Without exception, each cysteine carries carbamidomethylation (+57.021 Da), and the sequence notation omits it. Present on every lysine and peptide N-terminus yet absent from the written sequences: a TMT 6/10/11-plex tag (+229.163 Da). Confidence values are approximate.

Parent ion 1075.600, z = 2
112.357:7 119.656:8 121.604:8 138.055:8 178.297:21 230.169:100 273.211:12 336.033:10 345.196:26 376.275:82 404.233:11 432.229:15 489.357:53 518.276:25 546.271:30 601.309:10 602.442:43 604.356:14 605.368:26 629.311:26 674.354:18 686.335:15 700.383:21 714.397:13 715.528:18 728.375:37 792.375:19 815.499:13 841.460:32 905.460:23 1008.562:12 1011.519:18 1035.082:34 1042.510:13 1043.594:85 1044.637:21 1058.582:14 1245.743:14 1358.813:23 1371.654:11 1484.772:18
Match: DSNM(+15.99)VLSNSNQLLLK - almost certain, 99%
Mods: oxidation on M4
Chemical formula: C86[13C]8H162N22[15N]2O30S
Calculated mass: 2149.1818 Da
Bond coverage: 9 of 14
Precursor neutral mass: 2149.185 Da
Order taken from the database: M4-V5, S7-Q11
Ions assigned:
y1 376.275
y2 489.357
y3 602.442
y4 715.528
y9 1245.743
y10 1358.813
b1 345.196
b2 432.229
b3 546.271
b5 792.375
b6 905.460
b4-CH4SO 629.311
b5-CH4SO 728.375
b6-CH4SO 841.460
a2 404.233
a3 518.276
parent-CH4SO(2+) 1043.594
whole tag 230.169

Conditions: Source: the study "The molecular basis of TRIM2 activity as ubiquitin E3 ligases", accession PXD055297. The study's record names Homo sapiens and Mus musculus. Recorded for this sample: method: TMT isobaric labelling, high pH reversed-phase fractionation, nanoLC-MS/MS DDA; fraction: fraction 3. Digestion was done with trypsin. Acquired with HCD fragmentation.